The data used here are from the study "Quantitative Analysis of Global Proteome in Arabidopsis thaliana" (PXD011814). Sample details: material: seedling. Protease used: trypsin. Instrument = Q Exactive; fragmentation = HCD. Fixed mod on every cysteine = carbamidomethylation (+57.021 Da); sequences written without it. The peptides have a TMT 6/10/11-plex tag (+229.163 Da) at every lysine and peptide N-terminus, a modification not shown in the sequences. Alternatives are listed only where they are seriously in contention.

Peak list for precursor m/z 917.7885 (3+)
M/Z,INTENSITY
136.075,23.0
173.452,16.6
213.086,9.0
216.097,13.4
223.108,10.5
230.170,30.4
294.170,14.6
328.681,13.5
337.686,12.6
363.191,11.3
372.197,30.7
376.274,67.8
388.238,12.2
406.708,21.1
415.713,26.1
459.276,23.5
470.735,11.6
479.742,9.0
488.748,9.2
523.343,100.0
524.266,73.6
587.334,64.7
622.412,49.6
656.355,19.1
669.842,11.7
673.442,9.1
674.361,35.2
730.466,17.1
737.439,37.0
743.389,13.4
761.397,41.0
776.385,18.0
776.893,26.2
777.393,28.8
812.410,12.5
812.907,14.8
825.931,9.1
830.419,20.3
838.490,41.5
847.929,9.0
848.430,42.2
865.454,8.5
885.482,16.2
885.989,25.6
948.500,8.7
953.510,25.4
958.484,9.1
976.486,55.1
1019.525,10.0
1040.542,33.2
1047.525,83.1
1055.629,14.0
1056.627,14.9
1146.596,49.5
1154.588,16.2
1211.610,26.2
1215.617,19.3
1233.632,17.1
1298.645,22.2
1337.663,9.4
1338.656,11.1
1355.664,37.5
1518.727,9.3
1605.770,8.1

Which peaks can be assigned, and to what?
376.274 = y1 +K; 523.343 = y2 +F; 622.412 = y3 +V; 737.439 = y4 +D; 838.490 = y5 +T; 953.510 = y6 +D; 1040.542 = y7 +S; 1154.588 = y8 +N; 1211.610 = y9 +G; 1298.645 = y10 +S; 1355.664 = y11 +G; 1518.727 = y12 +Y; 1605.770 = y13 +S; 388.238 = b2 +SA; 459.276 = b3 +A; 587.334 = b4 +Q; 674.361 = b5 +S; 761.397 = b6 +S; 848.430 = b7 +S; 976.486 = b8 +Q; 1047.525 = b9 +A; 1146.596 = b10 +V; 1233.632 = b11 +S; 1337.663 = y11-H2O; 656.355 = b5-H2O; 743.389 = b6-H2O; 830.419 = b7-H2O; 958.484 = b8-H2O; 1215.617 = b11-H2O; 948.500 = a8; 1019.525 = a9; 216.097 = int. QS; 136.075 = Imm-Y; 230.170 = intact tag; 1338.656 = y11-H2O 13C

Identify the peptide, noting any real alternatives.
SAAQSSSQAVSYGSGNSDTDVFK [99%]

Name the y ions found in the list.
y1, y2, y3, y4, y5, y6, y7, y8, y9, y10, y11, y12 and y13.